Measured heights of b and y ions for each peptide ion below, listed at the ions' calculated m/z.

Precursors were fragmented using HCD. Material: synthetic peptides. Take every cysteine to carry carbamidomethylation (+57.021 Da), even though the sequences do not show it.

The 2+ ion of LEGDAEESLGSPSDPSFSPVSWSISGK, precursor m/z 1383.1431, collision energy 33
[147.113,16] "y1"
[291.166,31] "y3"
[404.250,38] "y4"
[491.282,59] "y5"
[677.362,26] "y6"
[764.394,76] "y7"
[960.515,74] "y9"
[1047.547,38] "y10"
[1378.700,100] "y13"
[1677.812,36] "y16"

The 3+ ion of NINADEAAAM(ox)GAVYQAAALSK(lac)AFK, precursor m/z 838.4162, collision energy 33
[147.113,38] "y1"
[183.113,35] "y3++"
[228.134,80] "b2"
[294.181,28] "y2"
[342.177,20] "b3"
[365.218,29] "y3"
[383.229,9] "y6++"
[413.214,10] "b4"
[565.334,36] "y4"
[652.366,73] "y5"
[657.284,14] "b6"
[765.451,53] "y6"
[799.358,18] "b8"
[836.488,76] "y7"
[870.395,15] "b9"
[907.525,89] "y8"
[978.562,100] "y9"
[1106.620,37] "y10"
[1145.489,20] "b12"
[1269.684,63] "y11"
[1368.752,23] "y12"
[1496.811,16] "y14"

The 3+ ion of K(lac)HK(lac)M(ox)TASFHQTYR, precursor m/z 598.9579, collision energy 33
[175.119,42] "y1"
[338.182,98] "y2"
[352.677,60] "y5++"
[426.212,11] "y6++"
[439.230,36] "y3"
[469.728,25] "y7++"
[505.246,20] "y8++"
[538.298,29] "b3"
[555.770,8] "y9++"
[567.289,100] "y4"
[704.347,62] "y5"
[729.346,23] "y11++"
[786.381,10] "b5"
[797.875,9] "y12++"
[851.416,21] "y6"
[938.448,51] "y7"
[1009.485,16] "y8"
[1091.519,10] "b8"
[1110.533,20] "y9"